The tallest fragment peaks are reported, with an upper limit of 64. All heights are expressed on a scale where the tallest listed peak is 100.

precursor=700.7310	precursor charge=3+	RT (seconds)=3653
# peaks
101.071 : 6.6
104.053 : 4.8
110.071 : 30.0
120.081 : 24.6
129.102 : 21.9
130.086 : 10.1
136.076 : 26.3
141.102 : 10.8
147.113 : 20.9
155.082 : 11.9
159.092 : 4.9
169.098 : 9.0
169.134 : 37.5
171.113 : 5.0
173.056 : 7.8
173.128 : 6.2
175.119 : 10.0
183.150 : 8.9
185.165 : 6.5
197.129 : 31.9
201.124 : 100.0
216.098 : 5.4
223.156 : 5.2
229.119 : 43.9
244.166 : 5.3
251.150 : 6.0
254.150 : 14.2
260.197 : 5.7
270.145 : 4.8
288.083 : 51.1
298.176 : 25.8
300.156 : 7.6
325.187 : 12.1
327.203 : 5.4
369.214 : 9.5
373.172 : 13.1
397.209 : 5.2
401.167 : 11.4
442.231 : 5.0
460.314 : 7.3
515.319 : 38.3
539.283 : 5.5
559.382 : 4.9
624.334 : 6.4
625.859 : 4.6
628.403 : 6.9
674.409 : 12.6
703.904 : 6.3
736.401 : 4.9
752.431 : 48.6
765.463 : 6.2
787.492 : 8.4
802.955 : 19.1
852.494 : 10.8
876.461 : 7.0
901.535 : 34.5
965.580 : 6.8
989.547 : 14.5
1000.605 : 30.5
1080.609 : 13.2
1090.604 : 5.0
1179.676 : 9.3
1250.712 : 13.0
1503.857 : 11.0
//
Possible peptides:
1. DIAPVTPGVAVDLSHIPTAVK (0.99)
Elemental formula: C95H158N24O29 | Monoisotopic mass: 2099.1627 Da | Error: +4.1 ppm | Backbone bonds with an ion: 15 of 20 | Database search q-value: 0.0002 | Measured neutral mass: 2099.171 Da | Termini: one end was not made by the enzyme | Stretches of unproven order: D1-I2, G8-V9, P17-V20
Fragment assignments: 147.113 is y1 +K, 515.319 is y5, 628.403 is y6 +I, 765.463 is y7 +H, 852.494 is y8 +S, 965.580 is y9 +L, 1080.609 is y10 +D, 1179.676 is y11 +V, 1250.712 is y12 +A, 625.859 is y12²⁺, 703.904 is y14²⁺ +GV, 1503.857 is y15 +P, 752.431 is y15²⁺, 802.955 is y16²⁺ +T, 229.119 is b2 +DI, 300.156 is b3 +A, 397.209 is b4 +P, 129.102 is y1-H2O, 130.086 is y1-NH3, 201.124 is a2, 369.214 is a4, 141.102 is internal AP-CO, 155.082 is internal PG, 169.098 is internal AP, 169.134 is internal PV-CO, 171.113 is internal VA, 197.129 is internal PV, 223.156 is internal HI-CO, 251.150 is internal HI, 254.150 is internal PGV, 270.145 is internal PTA, 298.176 is internal PVT, 325.187 is internal PGVA, 327.203 is internal GVAV, 539.283 is internal PGVAVD, 110.071 is imm(H)

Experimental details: The sample was digested using trypsin. Fragmented using HCD.